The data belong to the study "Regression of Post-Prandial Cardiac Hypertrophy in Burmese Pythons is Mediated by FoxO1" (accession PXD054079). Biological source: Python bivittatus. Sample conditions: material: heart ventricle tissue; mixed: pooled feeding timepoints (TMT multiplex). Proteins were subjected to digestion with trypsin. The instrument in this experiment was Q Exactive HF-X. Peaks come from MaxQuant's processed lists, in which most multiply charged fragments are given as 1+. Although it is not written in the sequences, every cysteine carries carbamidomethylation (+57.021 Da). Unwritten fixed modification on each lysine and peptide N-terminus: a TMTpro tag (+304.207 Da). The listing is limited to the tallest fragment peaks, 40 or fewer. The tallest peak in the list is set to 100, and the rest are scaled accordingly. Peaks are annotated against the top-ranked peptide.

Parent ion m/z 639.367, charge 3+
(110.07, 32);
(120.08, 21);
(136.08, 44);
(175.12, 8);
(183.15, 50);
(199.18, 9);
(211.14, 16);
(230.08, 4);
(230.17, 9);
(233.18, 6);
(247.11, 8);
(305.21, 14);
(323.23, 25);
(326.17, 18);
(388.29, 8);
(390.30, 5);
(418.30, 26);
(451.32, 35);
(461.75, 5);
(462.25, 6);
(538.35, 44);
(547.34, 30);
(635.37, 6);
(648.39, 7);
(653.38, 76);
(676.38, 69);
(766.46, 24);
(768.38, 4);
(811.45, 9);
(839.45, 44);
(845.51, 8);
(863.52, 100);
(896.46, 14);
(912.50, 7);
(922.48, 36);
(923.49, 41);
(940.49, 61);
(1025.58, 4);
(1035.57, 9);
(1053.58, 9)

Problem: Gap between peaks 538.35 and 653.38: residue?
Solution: The spacing comes out at 115.03. That corresponds to aspartate (D), residue mass 115.03.

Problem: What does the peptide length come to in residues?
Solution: It has 11 residues.

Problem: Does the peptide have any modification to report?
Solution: Modifications to report: none.

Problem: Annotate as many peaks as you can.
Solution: 451.32 y1, 538.35 y2, 653.38 y3, 766.46 y4, 863.52 y5, 418.30 b1, 547.34 b2, 676.38 b3, 839.45 b4, 940.49 b5, 1053.58 b6, 635.37 y3-H2O, 845.51 y5-H2O, 922.48 b5-H2O, 1035.57 b6-H2O, 390.30 a1, 648.39 a3, 811.45 a4, 912.50 a5, 1025.58 a6, 183.15 int IP-CO, 211.14 int IP, 326.17 int PLD, 136.08 imm(Y), 305.21 tag ion, 923.49 b5-H2O 13C

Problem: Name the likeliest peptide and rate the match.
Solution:
1. LEEYTIPLDSK (0.99)